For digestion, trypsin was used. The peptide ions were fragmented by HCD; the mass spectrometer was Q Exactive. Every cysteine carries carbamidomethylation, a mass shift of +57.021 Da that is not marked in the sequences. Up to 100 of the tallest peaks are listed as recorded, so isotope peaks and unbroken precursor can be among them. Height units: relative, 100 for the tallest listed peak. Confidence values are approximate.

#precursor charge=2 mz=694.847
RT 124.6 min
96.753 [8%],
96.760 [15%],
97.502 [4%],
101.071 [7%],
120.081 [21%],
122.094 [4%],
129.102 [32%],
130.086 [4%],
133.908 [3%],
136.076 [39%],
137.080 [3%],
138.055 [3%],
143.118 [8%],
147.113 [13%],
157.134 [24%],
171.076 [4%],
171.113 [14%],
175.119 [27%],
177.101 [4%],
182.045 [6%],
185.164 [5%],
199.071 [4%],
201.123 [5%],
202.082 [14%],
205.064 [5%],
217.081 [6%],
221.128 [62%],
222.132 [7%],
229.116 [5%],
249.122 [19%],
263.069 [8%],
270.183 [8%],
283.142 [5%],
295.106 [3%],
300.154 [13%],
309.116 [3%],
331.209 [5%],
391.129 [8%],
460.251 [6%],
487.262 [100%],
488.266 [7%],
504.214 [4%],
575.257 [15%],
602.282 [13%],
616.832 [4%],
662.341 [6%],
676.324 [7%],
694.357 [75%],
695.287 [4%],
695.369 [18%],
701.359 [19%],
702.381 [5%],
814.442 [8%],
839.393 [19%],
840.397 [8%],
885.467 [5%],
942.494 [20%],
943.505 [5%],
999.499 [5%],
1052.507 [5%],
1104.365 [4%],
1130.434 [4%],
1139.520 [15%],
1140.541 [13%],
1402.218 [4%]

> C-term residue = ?
Arginine, symbol R.

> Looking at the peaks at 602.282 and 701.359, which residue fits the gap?
For a gap of 99.077, the match is valine (V), with residue mass 99.068.

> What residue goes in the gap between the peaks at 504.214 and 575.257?
The gap is 71.043, which matches alanine (A), residue mass 71.037.

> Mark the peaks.
175.12 -> y1, 487.26 -> y4, 602.28 -> y5, 701.36 -> y6, 814.44 -> y7, 885.47 -> y8, 942.49 -> y9, 300.15 -> b3, 504.21 -> b5, 575.26 -> b6, 999.50 -> b10, 157.13 -> a2, 391.13 -> DM[+15.9949]GA internal, 101.07 -> imm Q, 488.27 -> y4 13C, 943.51 -> y9 13C

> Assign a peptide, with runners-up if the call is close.
AIDM[+15.9949]GAIVDPSQR - 0.99

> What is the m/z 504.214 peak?
What appears at m/z 504.214 is b5, namely the first 5 residues (AIDMG), charge 1+.

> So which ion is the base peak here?
m/z: 487.262 | Ion: y4 | Description: the last 4 residues (PSQR), charge 1+

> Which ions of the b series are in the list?
b3, b5, b6 and b10.